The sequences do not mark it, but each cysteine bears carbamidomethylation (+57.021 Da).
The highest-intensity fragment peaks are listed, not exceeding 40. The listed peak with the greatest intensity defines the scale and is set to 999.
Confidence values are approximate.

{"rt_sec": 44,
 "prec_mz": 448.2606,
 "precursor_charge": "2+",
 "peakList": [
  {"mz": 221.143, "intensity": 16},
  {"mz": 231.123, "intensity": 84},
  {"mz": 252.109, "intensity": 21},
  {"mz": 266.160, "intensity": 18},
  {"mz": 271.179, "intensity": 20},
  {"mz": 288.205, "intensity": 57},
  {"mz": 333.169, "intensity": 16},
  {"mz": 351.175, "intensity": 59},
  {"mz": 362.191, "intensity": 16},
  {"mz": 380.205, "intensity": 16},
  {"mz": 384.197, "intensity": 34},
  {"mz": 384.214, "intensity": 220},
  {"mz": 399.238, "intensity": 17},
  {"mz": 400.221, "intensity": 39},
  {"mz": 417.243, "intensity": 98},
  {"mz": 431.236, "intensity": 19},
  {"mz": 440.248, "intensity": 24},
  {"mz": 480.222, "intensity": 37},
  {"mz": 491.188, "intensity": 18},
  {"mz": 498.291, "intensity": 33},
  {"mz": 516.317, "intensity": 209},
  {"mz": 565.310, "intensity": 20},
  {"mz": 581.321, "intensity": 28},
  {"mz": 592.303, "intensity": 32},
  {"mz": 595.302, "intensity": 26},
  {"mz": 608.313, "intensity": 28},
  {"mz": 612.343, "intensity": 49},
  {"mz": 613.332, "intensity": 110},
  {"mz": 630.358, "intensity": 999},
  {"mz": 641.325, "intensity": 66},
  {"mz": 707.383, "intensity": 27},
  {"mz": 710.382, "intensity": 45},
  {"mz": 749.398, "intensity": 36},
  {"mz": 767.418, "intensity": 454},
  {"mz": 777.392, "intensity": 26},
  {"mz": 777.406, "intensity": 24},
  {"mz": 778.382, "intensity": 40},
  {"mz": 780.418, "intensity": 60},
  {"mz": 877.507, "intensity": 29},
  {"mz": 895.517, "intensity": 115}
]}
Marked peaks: 252.109 = int. HN, 266.160 = b2, 271.179 = y2-17, 288.205 = y2, 362.191 = b3-18, 380.205 = b3, 384.214 = y6^2+, 399.238 = y3-18, 400.221 = y3-17, 417.243 = y3, 480.222 = int. HNVE, 516.317 = y4, 608.313 = b5, 612.343 = y5-18, 613.332 = y5-17, 630.358 = y5, 749.398 = y6-18, 767.418 = y6, 895.517 = prec
Best hit: KHNVELR (confident, 99%)
PTMs: none
Molecular formula: C38H66N14O11
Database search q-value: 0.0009
Measured neutral mass: 894.507 Da
Order taken from the database: L6-R7

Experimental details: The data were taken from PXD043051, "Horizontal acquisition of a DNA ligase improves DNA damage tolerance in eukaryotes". The sample originates from Adineta vaga. The sample: material: whole animal soluble protein extract. Protease used: trypsin. The instrument used was timsTOF Pro.